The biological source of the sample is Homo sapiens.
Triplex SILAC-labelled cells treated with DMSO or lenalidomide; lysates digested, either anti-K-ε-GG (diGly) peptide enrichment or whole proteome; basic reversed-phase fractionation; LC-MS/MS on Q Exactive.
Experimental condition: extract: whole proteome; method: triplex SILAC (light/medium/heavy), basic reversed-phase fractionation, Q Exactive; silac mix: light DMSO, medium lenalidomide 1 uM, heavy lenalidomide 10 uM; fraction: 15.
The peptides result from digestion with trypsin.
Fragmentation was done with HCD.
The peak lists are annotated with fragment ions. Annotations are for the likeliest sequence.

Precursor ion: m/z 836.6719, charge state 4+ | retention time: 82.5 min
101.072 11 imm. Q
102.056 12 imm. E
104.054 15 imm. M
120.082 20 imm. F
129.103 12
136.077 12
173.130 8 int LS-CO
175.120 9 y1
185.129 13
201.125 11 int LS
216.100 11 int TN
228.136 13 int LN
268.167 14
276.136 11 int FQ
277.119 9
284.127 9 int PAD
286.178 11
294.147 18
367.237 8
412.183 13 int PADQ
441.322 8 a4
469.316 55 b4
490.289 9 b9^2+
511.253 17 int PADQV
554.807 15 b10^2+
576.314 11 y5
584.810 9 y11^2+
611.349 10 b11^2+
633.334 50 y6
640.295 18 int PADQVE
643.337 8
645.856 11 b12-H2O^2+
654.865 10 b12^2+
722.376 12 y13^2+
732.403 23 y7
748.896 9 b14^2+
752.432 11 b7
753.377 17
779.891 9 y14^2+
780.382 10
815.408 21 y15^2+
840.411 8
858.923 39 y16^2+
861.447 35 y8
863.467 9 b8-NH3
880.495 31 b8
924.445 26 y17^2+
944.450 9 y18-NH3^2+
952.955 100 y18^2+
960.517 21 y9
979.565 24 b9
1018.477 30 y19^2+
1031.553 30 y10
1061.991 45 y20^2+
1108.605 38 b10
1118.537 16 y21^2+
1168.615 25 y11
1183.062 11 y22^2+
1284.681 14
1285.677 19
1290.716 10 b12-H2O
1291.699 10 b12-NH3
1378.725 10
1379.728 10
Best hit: KLNIPADQVELSMGMSADFQHAVEVGSTNVR 0.99
Modifications: none
Formula: C142H231N41O48S2
Monoisotopic mass: 3342.6337 Da
Cleavages seen: 21 of 30
Protein: Pyridoxal phosphate homeostasis protein (PLPBP, O94903)
Protein's organism: Homo sapiens
Residues whose order the peaks leave open: K1-I4, P5-D7, F19-Q20, S27-V30